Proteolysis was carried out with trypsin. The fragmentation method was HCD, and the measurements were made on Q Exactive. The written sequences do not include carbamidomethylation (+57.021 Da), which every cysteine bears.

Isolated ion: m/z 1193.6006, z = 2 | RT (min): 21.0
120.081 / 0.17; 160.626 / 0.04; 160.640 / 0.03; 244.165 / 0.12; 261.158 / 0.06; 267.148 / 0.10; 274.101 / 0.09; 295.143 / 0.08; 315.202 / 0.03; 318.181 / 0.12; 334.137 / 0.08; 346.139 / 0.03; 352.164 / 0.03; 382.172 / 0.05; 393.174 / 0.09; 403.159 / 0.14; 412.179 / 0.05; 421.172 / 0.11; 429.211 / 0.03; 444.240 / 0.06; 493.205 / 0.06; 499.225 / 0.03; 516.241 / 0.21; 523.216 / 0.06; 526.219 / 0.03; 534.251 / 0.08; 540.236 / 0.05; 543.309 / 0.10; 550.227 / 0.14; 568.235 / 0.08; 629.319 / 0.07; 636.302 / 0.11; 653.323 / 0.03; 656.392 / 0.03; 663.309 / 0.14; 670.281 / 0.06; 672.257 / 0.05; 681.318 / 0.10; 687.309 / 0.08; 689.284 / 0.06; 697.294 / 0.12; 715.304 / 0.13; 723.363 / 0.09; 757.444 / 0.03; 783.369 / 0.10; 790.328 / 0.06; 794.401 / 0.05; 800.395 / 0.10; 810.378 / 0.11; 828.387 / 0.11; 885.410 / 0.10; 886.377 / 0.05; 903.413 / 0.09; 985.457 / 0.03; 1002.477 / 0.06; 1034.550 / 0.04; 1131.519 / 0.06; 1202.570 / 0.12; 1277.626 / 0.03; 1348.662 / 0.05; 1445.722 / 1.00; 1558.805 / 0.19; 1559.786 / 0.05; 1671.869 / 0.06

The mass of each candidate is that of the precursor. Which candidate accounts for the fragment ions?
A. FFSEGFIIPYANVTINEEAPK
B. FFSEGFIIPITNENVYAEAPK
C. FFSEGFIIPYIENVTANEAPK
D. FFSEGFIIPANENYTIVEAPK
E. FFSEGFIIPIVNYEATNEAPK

Answer: D
Matched ions (b and y): 13 for A, 13 for B, 14 for C, 18 for D and 13 for E.

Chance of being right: 0.99
Assigned peaks: 244.165: y(2), 315.202: y(3), 444.240: y(4), 543.309: y(5), 656.392: y(6), 757.444: y(7), 1034.550: y(9), 1277.626: y(11), 1348.662: y(12), 1445.722: y(13), 723.363: y(13)(2+), 1558.805: y(14), 1671.869: y(15), 295.143: b(2), 382.172: b(3), 568.235: b(5), 715.304: b(6), 828.387: b(7), 493.205: b(4)-H2O, 550.227: b(5)-H2O, 697.294: b(6)-H2O, 810.378: b(7)-H2O, 267.148: a(2), 687.309: a(6), 800.395: a(7), 261.158: int(FI), 274.101: int(SEG), 318.181: int(GFI), 334.137: int(EGF), 412.179: int(PANE), 421.172: int(FSEG), 526.219: int(PANEN), 689.284: int(PANENY), 120.081: immonium F